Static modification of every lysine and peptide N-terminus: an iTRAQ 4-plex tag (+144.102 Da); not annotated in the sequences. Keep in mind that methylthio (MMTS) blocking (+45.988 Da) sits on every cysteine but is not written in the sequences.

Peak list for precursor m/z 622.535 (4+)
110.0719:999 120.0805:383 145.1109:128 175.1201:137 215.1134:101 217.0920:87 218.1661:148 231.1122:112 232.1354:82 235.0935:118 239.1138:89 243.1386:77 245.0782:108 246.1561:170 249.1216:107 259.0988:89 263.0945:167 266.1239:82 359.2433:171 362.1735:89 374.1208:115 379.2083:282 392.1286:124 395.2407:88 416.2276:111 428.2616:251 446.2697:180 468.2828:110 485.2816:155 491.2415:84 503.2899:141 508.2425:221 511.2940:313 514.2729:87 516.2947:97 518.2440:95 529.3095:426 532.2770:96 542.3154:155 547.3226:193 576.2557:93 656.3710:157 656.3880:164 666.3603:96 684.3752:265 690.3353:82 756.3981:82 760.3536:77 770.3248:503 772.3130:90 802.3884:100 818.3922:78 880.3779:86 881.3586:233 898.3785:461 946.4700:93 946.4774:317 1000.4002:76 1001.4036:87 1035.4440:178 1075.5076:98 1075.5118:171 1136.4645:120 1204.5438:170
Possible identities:
* TLSTHFDEEFTHQCIEFGR, secure
Modified residues: only the fixed ones
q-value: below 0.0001
Neutral mass: 2486.111 Da
Fragment assignments:
175.1201 → y(1)
232.1354 → y(2)
379.2083 → y(3)
508.2425 → y(4)
770.3248 → y(6)
898.3785 → y(7)
1035.4440 → y(8)
246.1561 → b(1)
359.2433 → b(2)
446.2697 → b(3)
547.3226 → b(4)
684.3752 → b(5)
416.2276 → b(6)(2+)
946.4774 → b(7)
1075.5118 → b(8)
1204.5438 → b(9)
215.1134 → y(2)-17
362.1735 → y(3)-17
880.3779 → y(7)-18
881.3586 → y(7)-17
428.2616 → b(3)-18
529.3095 → b(4)-18
666.3603 → b(5)-18
218.1661 → a(1)
231.1122 → int. FT-18
239.1138 → int. TH
249.1216 → int. FT
266.1239 → int. HQ
374.1208 → int. CIE-18
392.1286 → int. CIE
110.0719 → immonium H
120.0805 → immonium F

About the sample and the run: Sample source (organism): Acidithiobacillus ferrooxidans ATCC 53993. The sample: strain: ATCC 53993; material: cells; itraq mix: control (114), adapted to 100 mM CdSO4 (115), 60 min shock in 75 mM CdSO4 (116). Cleaved with trypsin. MS instrument: TripleTOF 5600.